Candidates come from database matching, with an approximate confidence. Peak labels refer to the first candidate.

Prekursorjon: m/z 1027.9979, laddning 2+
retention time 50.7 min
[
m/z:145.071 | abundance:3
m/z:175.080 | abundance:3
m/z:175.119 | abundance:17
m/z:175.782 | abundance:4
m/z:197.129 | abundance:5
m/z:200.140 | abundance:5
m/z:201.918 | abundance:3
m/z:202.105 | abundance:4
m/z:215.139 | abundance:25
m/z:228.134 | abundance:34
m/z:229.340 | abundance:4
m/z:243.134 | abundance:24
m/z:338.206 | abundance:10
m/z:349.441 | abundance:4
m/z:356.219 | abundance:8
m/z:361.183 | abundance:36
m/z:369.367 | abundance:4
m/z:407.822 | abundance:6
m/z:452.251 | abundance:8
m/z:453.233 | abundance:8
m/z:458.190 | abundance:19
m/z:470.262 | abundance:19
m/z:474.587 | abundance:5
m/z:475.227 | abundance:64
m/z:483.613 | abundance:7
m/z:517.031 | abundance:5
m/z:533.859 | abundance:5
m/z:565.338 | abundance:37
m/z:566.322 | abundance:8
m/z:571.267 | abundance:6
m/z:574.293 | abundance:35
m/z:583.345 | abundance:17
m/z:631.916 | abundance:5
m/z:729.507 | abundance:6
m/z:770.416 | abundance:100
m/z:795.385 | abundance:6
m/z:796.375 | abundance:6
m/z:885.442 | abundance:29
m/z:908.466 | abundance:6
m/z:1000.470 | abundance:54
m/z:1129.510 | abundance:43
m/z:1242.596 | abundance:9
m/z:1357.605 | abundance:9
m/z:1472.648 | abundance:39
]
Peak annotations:
175.119 y(1) +R
361.183 y(3) +GE
475.227 y(4) +N
574.293 y(5) +V
770.416 y(7) +PV
885.442 y(8) +D
1000.470 y(9) +D
1129.510 y(10) +E
1242.596 y(11) +L
1472.648 y(13) +DD
243.134 b(2) +EL
356.219 b(3) +I
470.262 b(4) +N
583.345 b(5) +I
338.206 b(3)-H2O
452.251 b(4)-H2O
453.233 b(4)-NH3
565.338 b(5)-H2O
566.322 b(5)-NH3
795.385 b(7)-H2O
796.375 b(7)-NH3
908.466 b(8)-H2O
215.139 a(2)
197.129 PV internal
200.140 IN-CO internal
228.134 IN internal
458.190 NIDD internal
Proposed peptide: ELINIDDLEDDPVVNGER [very strong]
Error: +0.4 ppm
Bonds covered: 13 of 17
Organism: Homo sapiens
Residues the ladder does not order: E1-L2, P12-V13, G16-E17

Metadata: Sample: Homo sapiens. Fragmentation mode: HCD.